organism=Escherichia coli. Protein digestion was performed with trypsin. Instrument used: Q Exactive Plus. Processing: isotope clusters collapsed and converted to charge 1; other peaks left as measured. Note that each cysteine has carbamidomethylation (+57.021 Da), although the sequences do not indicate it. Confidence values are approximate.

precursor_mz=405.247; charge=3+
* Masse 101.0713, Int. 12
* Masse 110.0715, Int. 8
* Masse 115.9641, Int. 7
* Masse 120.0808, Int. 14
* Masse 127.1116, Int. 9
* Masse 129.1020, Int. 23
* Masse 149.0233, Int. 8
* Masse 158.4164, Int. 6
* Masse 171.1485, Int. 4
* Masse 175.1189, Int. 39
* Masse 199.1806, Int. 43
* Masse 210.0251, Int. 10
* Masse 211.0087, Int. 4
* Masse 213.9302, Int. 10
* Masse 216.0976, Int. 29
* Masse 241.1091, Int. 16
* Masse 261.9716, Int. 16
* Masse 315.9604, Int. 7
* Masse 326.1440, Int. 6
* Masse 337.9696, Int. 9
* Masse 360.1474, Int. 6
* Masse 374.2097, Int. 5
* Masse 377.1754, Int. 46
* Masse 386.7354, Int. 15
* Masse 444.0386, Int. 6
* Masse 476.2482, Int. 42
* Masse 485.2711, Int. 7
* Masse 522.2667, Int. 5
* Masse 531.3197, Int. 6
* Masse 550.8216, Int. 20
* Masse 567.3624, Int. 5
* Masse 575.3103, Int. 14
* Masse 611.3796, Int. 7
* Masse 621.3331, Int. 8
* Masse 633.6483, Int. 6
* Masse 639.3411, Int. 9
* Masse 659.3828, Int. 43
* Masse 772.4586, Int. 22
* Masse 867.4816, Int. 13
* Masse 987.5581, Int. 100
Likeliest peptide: LLSQLGAKVER - very high
Formula: C53H96N16O16 | Explained intensity: 50% | Bonds covered: 6 of 10 | Protein match: UDP-N-acetylglucosamine 1-carboxyvinyltransferase (murA, Q8X9J9) | Protein positions: 56-66 | Species: Escherichia coli | Order not fixed by the main ion series: S3-Q4, G6-A7, K8-E10
Assigned peaks:
y1	175.1189
y4	531.3197
y6	659.3828
y7	772.4586
y7^2+	386.7354
y9	987.5581
y10^2+	550.8216
y9-H2O^2+	485.2711
a2	199.1806
int(SQ)	216.0976
Q immonium	101.0713